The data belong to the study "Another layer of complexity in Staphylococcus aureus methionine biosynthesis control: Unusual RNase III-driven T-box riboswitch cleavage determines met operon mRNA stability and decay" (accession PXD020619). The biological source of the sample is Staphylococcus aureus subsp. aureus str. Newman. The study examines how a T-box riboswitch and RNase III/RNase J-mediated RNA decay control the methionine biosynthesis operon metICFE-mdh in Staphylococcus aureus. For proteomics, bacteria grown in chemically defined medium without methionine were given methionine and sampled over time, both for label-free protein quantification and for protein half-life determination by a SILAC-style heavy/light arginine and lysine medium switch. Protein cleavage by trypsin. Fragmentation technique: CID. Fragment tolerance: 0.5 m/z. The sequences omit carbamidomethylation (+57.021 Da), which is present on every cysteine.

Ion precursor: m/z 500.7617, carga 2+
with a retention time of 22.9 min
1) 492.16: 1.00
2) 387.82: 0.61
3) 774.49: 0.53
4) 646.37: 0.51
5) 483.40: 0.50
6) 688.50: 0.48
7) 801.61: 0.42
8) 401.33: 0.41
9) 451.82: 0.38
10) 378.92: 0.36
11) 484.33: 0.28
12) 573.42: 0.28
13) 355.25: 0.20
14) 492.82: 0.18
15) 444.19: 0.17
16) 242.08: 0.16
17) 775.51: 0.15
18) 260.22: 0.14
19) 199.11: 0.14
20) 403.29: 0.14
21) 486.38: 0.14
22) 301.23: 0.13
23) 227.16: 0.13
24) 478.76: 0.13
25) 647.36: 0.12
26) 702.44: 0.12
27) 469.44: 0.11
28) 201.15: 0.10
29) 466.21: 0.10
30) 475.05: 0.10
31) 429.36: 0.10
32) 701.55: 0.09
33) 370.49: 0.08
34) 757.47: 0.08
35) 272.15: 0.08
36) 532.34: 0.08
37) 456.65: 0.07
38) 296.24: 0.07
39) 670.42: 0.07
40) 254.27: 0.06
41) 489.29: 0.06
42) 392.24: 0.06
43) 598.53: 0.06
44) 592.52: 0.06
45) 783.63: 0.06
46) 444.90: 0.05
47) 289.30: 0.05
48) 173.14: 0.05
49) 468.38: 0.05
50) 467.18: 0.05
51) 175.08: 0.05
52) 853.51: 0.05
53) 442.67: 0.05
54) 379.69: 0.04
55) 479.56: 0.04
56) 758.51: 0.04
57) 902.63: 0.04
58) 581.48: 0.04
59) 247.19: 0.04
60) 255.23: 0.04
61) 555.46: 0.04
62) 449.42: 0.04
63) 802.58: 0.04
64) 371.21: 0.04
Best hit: LLQNENNR (99%)
Calculated mass: 999.5098 Da; Precursor mass error: -0.9 ppm; Explained intensity: 42%; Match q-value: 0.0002; Protein's organism: Staphylococcus aureus; Observed mass: 999.509 Da; Residues the ladder does not order: none
Ions assigned:
175.08,y1
199.11,a2
227.16,b2
272.15,y2-NH3
289.30,y2
355.25,b3
387.82,y6²⁺
403.29,y3
444.19,y7²⁺
469.44,b4
492.16,p-H2O²⁺
532.34,y4
598.53,b5
646.37,y5
647.36,y5 13C
757.47,y6-NH3
758.51,y6-NH3 13C
774.49,y6
775.51,y6 13C